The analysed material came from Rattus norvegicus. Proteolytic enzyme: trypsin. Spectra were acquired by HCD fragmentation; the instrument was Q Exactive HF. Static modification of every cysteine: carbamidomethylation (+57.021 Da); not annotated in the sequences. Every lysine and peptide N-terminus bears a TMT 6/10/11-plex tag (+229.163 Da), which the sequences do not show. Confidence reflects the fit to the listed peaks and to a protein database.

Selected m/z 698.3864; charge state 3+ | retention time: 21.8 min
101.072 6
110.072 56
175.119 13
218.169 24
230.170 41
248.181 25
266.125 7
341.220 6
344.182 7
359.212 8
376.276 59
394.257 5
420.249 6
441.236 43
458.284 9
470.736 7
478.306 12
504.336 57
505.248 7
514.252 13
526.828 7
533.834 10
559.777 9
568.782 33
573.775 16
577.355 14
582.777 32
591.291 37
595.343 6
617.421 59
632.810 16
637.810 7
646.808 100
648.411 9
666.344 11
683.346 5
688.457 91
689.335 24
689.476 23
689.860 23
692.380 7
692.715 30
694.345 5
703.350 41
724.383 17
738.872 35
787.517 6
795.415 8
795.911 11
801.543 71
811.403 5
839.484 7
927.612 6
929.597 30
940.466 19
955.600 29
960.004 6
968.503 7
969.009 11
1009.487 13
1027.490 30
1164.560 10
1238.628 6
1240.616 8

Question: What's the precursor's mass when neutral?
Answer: First m/z − 1.00728, then × 3: 2092.137 Da.

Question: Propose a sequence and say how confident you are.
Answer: EVHESESHQLALQK - high, 99%

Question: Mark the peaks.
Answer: immonium Q 101.072, immonium H 110.072, whole tag 230.170, internal HQ 266.125, b1 359.212, y1 376.276, b2 458.284, b6++ 470.736, y2 504.336, b7-H2O++ 505.248, b7++ 514.252, y7++ 533.834, b8-H2O++ 573.775, y8++ 577.355, b8++ 582.777, b3 595.343, y3 617.421, b9-H2O++ 637.810, b9++ 646.808, y4 688.457, prec-H2O+++ 692.380, prec-NH3+++ 692.715, b10-H2O++ 694.345, b10++ 703.350, b4 724.383, b11++ 738.872, b12++ 795.415, b12++ 13C 795.911, y5 801.543, b5 811.403, y6 929.597, b6 940.466, b7-H2O 1009.487, b7 1027.490, b8 1164.560

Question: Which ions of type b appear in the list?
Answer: b1, b2, b3, b4, b5, b6, b7, b8, b9, b10, b11 and b12.

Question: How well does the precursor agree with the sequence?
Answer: Against the calculated m/z of 698.3846, the error is +2.6 ppm.

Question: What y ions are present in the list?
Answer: y1, y2, y3, y4, y5, y6, y7 and y8.